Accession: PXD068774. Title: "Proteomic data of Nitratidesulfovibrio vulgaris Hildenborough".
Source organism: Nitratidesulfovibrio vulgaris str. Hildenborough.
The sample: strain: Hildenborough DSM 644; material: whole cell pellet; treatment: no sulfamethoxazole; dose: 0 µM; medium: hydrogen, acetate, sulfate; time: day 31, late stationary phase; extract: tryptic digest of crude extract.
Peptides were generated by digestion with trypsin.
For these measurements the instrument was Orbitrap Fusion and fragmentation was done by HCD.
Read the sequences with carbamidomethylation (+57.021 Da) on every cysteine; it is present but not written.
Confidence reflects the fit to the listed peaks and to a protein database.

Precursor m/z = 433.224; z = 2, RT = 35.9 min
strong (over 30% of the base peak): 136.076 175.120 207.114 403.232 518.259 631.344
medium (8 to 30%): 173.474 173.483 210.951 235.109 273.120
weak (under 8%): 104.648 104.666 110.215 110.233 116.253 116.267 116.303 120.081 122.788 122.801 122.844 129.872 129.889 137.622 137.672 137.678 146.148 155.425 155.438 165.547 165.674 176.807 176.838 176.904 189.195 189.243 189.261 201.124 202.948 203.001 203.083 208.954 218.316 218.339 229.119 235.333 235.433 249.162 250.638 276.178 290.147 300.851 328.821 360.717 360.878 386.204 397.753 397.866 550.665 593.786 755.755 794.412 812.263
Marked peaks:
y(1): 175.120
y(2): 290.147
y(3): 403.232
y(4): 518.259
y(5): 631.344
y(6): 794.412
b(2): 235.109
y(2)-NH3: 273.120
y(3)-NH3: 386.204
a(2): 207.114
internal-LD-CO: 201.124
internal-LD: 229.119
imm(Y): 136.076
Sequences that fit:
#1 AYLDIDR 99%
Elemental formula: C38H60N10O13
Theoretical neutral mass: 864.4341 Da
Protein's organism: Nitratidesulfovibrio vulgaris
Measured neutral mass: 864.433 Da
Order taken from the database: none